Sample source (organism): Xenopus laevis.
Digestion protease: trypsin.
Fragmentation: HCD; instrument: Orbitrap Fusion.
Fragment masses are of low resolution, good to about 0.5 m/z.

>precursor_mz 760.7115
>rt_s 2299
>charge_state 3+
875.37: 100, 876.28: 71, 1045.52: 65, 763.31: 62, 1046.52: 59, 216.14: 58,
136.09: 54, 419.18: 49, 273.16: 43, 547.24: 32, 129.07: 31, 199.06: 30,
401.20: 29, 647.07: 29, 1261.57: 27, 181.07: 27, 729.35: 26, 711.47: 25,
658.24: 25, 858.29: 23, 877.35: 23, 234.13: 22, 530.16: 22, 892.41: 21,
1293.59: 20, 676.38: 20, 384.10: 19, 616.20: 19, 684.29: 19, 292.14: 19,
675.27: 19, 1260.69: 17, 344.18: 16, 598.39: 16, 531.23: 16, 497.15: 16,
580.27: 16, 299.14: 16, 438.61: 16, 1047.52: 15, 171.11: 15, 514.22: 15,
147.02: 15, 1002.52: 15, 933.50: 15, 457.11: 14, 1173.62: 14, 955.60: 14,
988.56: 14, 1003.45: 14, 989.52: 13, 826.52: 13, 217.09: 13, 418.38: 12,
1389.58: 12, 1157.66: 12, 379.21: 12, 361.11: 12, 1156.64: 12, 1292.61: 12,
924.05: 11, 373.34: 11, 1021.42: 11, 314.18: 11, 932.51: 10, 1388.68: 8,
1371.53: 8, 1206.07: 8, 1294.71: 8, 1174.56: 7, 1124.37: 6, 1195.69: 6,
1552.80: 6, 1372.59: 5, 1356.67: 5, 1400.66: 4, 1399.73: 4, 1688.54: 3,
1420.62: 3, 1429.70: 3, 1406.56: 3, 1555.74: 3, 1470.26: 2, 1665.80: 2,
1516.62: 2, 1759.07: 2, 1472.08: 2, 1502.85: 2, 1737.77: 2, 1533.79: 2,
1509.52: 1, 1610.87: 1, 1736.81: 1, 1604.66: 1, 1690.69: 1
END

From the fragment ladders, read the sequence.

Since the precursor at m/z 760.7115 has charge 3+, its neutral mass is 2279.113 Da.

y ladder from the C-terminus, baseline water + proton = 19.018:
y1 147.02: +128.00 = K/Q
y2 234.13: +87.11 = S
y4 419.18: +185.05 = a gap (could be A + N, or G + K/Q, in either order)
y5 547.24: +128.06 = K/Q
y6 675.27: +128.03 = K/Q
y8 875.37: +200.10 = a gap (could be A + E, or C + P, or L/I + S, or T + V, in either order)
y9 988.56: +113.19 = L/I
y10 1045.52: +56.96 = G
y11 1173.62: +128.10 = K/Q
y12 1260.69: +87.07 = S
y13 1388.68: +127.99 = K/Q
The whole peptide (MH+) lies 891.44 above the last y ion, matching a stretch that the mass alone does not identify

b ladder, read from the N-terminal end, beginning with a proton (1.007):
b2 216.14: +215.13 = a gap (could be K/Q + S, or N + T, in either order)
b3 273.16: +57.02 = G
b4 401.20: +128.04 = K/Q
b6 616.20: +215.00 = a gap (could be K/Q + S, or N + T, in either order)
b7 729.35: +113.15 = L/I
b8 892.41: +163.06 = Y
b? 1292.61: +400.20 = a stretch that the mass alone does not identify

Result: <gap 215.13>G(K/Q)<gap 215.00>LY(K/Q)S(K/Q)GL<gap 200.10>(K/Q)(K/Q)<gap 185.05>S(K/Q), incomplete where a mass is shown. L is written for L/I.

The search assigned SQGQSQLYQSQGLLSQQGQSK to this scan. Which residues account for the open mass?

215.13 = SQ (calculated 215.091)
215.00 = SQ (calculated 215.091)
200.10 = LS (calculated 200.116)
185.05 = GQ (calculated 185.080)
The whole peptide comes to 2279.114 Da, against 2279.113 measured.

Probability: 99%
Explained peaks: 147.02 -> y1, 234.13 -> y2, 419.18 -> y4, 547.24 -> y5, 675.27 -> y6, 875.37 -> y8, 988.56 -> y9, 1045.52 -> y10, 1173.62 -> y11, 1260.69 -> y12, 1388.68 -> y13, 216.14 -> b2, 273.16 -> b3, 401.20 -> b4, 616.20 -> b6, 729.35 -> b7, 892.41 -> b8, 1292.61 -> b12, 647.07 -> b12^2, 129.07 -> y1-H2O, 344.18 -> y3-H2O, 658.24 -> y6-NH3, 199.06 -> b2-NH3, 384.10 -> b4-NH3, 1002.52 -> b9-H2O, 136.09 -> immonium Y, 876.28 -> y8 M+1, 1174.56 -> y11 M+1